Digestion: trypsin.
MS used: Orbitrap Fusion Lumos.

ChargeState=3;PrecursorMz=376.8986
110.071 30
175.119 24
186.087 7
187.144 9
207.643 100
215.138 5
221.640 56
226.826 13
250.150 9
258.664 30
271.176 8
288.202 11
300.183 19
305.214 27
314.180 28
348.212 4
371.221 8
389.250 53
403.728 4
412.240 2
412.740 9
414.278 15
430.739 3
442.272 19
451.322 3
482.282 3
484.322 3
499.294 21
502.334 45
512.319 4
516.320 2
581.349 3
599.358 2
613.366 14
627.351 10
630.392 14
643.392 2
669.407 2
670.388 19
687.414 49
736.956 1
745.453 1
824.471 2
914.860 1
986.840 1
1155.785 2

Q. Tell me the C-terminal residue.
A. R, arginine.

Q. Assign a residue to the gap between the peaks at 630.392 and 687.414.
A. That is a gap of 57.022, so it matches glycine (G) (residue mass 57.021).

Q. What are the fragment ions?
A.
- y1, 175.12
- y2, 288.20
- y3, 389.25
- y4, 502.33
- y5, 630.39
- y6, 687.41
- b1, 442.27
- b1²⁺, 221.64
- b2, 499.29
- b2²⁺, 250.15
- b3, 627.35
- b3²⁺, 314.18
- y2-NH3, 271.18
- y4-H2O, 484.32
- y5-NH3, 613.37
- y6-H2O, 669.41
- y6-NH3, 670.39
- b5-H2O²⁺, 412.24
- a1, 414.28
- a3, 599.36
- precursor-NH3³⁺, 371.22
- int GQ, 186.09
- int IT-CO, 187.14
- int IT, 215.14
- imm H, 110.07
- whole tag, 305.21

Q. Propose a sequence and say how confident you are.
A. [TMTpro]-HGQITIR
Estimated probability: 99%
Next best: none

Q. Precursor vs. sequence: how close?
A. m/z (calc) = 376.8985; error = +0.3 ppm.

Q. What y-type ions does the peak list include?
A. y1, y2, y3, y4, y5 and y6.

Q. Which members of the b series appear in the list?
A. b1, b2 and b3.

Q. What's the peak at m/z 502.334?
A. The annotation at m/z 502.334 is y4, which stands for the last 4 residues (ITIR), charge 1+.